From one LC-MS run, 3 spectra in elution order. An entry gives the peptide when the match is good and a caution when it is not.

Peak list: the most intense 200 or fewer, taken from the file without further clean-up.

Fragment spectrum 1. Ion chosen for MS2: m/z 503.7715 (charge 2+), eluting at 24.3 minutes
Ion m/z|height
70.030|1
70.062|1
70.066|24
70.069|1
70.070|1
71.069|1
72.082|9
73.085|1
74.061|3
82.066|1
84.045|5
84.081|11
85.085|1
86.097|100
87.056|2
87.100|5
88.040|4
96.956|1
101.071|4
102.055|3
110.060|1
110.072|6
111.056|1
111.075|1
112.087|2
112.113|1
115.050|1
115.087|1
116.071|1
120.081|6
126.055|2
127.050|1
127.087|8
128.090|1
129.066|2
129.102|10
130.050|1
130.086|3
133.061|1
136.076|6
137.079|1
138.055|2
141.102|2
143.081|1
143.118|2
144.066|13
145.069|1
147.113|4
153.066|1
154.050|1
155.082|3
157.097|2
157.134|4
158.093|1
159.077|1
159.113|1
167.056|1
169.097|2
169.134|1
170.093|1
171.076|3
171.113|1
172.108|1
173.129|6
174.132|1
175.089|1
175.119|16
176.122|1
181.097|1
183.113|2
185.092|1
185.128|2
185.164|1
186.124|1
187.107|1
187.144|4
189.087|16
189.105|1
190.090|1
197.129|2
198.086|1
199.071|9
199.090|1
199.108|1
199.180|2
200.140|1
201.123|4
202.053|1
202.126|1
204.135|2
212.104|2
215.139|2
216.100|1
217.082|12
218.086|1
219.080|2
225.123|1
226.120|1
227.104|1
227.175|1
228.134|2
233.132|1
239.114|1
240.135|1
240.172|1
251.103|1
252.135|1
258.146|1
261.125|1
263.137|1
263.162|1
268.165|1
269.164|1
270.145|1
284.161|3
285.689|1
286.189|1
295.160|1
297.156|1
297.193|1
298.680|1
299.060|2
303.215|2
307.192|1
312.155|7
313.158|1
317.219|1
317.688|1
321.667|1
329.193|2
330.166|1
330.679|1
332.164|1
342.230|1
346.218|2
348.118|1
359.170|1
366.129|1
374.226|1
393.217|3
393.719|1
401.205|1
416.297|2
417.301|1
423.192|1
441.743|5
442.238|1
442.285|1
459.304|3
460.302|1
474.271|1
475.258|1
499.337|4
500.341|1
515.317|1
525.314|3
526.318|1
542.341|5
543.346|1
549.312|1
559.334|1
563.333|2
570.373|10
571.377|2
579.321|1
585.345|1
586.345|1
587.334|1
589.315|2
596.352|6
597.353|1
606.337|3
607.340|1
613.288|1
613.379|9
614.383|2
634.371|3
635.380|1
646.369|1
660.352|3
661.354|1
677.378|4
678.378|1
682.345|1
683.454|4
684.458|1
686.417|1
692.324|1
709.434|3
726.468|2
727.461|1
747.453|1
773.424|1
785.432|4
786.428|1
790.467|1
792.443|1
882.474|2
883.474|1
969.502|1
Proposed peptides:
  DTLAM[Oxidation]IK[Carbamyl]R - highly likely
Modifications: oxidation on M5 and carbamylation on K7
Chemical formula: C41H75N13O14S
Interpreted peaks: 74.061 immonium T, 86.097 immonium L/I, 87.100 immonium L/I 13C, 88.040 a(1), 112.087 immonium R-17, 157.134 int(LA-28), 158.093 y(1)-17, 175.119 y(1), 176.122 y(1) 13C, 185.128 int(LA), 187.144 int(TL-28), 189.087 a(2), 190.090 a(2) 13C, 197.129 int(TL-18), 199.071 b(2)-18, 215.139 int(TL), 217.082 b(2), 218.086 b(2) 13C, 219.080 int(AM[Oxidation]), 233.132 int(M[Oxidation]I-28), 261.125 int(M[Oxidation]I), 295.160 y(4)-17^2, 312.155 b(3)-18, 313.158 b(3)-18 13C, 329.193 y(2)-17, 330.166 b(3), 330.679 y(5)-17^2, 332.164 int(LAM[Oxidation]), 346.218 y(2), 401.205 b(4), 459.304 y(3), 542.341 y(4)-64, 543.346 y(4)-64 13C, 589.315 y(4)-17, 606.337 y(4), 607.340 y(4) 13C, 613.379 y(5)-64, 614.383 y(5)-64 13C, 660.352 y(5)-17, 661.354 y(5)-17 13C, 677.378 y(5), 678.378 y(5) 13C, 790.467 y(6)

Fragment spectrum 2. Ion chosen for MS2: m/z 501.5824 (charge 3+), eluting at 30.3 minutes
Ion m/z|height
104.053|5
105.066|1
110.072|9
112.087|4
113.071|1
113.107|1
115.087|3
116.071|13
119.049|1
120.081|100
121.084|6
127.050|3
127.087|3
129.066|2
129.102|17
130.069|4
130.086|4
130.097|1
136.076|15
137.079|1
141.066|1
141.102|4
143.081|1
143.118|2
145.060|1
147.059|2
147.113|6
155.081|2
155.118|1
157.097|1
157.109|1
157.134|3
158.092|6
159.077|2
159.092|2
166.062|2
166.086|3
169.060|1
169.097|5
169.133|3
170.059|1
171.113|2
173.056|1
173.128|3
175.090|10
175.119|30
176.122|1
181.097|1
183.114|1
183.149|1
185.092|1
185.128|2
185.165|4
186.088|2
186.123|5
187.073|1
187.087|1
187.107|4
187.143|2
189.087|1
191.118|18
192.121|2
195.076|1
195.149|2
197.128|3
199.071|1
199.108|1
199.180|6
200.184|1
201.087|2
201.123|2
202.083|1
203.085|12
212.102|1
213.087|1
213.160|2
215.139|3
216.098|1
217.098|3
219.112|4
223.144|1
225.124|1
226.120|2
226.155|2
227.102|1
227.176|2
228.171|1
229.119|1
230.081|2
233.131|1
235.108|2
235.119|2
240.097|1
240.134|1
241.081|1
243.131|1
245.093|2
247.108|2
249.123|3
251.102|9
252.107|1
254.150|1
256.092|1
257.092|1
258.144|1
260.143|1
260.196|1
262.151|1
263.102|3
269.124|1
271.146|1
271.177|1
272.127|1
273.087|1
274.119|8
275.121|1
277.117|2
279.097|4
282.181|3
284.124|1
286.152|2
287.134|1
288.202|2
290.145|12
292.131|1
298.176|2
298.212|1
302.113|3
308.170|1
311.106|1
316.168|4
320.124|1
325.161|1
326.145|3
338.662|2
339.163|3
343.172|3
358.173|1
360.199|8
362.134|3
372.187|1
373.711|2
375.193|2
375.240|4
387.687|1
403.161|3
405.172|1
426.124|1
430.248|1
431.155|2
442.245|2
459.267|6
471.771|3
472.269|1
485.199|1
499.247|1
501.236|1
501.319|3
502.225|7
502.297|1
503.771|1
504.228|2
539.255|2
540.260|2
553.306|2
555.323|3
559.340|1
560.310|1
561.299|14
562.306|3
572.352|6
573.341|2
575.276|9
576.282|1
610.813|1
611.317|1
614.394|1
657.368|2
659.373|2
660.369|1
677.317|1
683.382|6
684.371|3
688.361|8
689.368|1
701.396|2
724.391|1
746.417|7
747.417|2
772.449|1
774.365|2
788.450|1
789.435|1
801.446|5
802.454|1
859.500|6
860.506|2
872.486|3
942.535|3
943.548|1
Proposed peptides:
  AFDYM[Oxidation]LK[Carbamidomethyl]GESIR - more likely than not
Interpreted peaks: 104.053 immonium M, 112.087 immonium R-17, 120.081 immonium F, 121.084 immonium F 13C, 136.076 immonium Y, 137.079 immonium Y 13C, 157.109 y(1)-18, 158.092 y(1)-17, 175.119 y(1), 176.122 y(1) 13C, 191.118 a(2), 192.121 a(2) 13C, 219.112 b(2), 271.177 y(2)-17, 288.202 y(2), 372.187 int(K[Carbamidomethyl]GE), 373.711 y(6)^2, 471.771 y(8)-64^2, 472.269 y(8)-64^2 13C, 503.771 y(8)^2, 561.299 y(5), 562.306 y(5) 13C, 746.417 y(6), 747.417 y(6) 13C, 859.500 y(7), 860.506 y(7) 13C, 942.535 y(8)-64

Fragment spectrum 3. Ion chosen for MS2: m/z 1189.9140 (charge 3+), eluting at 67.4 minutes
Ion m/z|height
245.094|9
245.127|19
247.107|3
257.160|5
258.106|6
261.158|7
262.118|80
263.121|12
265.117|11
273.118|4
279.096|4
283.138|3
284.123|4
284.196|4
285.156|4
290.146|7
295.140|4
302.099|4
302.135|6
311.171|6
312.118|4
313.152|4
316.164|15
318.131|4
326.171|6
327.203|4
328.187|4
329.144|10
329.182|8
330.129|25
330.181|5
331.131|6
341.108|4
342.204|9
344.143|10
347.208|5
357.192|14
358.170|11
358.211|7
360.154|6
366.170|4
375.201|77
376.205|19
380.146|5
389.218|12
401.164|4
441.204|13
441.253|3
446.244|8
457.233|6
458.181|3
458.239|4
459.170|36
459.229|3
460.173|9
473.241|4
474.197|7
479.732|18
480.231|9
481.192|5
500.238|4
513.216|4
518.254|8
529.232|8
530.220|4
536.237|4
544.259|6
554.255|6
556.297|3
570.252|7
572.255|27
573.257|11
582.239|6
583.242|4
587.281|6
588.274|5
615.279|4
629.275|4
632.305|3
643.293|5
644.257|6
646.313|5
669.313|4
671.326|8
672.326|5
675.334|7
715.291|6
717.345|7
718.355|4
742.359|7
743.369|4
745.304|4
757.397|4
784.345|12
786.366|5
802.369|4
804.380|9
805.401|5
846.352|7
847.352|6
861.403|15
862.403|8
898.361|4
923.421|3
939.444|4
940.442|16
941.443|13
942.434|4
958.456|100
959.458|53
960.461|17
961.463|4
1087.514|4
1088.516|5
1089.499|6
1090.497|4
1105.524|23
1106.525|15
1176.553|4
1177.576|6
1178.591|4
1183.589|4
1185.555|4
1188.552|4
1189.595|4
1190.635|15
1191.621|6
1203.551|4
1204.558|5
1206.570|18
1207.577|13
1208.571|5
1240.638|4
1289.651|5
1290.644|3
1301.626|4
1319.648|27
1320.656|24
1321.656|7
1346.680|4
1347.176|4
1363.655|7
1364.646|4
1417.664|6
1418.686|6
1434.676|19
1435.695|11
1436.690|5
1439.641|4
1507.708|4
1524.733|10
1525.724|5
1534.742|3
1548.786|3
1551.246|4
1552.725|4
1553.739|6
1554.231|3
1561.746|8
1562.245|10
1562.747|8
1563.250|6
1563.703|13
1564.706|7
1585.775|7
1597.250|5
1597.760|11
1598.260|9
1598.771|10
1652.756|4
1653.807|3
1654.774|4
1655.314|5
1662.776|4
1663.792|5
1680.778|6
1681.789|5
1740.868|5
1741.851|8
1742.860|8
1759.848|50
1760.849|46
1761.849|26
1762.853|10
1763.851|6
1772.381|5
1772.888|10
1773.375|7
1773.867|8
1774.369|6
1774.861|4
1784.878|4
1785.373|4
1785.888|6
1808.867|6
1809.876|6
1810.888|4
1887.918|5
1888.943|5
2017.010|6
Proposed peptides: not identified

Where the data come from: Proteins were proteolysed with trypsin. Note that fragmentation was by HCD.